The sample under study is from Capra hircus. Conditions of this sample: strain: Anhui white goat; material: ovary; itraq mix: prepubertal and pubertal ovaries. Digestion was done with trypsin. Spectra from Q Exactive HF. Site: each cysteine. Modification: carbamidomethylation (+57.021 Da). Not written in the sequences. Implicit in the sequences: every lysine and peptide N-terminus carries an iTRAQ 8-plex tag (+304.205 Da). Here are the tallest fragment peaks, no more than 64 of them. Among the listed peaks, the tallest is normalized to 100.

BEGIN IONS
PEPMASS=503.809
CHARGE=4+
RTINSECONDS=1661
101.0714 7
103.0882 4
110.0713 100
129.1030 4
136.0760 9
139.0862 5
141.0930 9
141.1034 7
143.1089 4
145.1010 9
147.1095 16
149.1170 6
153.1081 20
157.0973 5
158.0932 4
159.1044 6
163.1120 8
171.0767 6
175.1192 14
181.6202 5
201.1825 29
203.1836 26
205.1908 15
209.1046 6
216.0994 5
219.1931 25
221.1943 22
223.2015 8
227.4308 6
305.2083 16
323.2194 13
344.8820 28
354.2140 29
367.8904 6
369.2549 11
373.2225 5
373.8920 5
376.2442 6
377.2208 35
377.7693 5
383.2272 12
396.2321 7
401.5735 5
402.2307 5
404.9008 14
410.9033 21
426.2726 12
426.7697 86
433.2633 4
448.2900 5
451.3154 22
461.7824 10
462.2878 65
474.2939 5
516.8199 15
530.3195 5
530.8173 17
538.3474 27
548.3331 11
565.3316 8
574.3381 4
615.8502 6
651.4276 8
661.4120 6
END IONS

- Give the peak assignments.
    451.3154 y1
  538.3474 y2
  651.4276 y3
  369.2549 b1^2+
  426.7697 b2^2+
  462.2878 b3^2+
  530.8173 b4^2+
  354.2140 b4^3+
  574.3381 b5^2+
  383.2272 b5^3+
  565.3316 b5-18^2+
  615.8502 b6-18^2+
  110.0713 H immonium
  305.2083 tag ion

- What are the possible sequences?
  1. KDAHSTLLSK (confidence 99%)

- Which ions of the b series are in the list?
  b1, b2, b3, b4 and b5.

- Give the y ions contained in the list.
  y1, y2 and y3.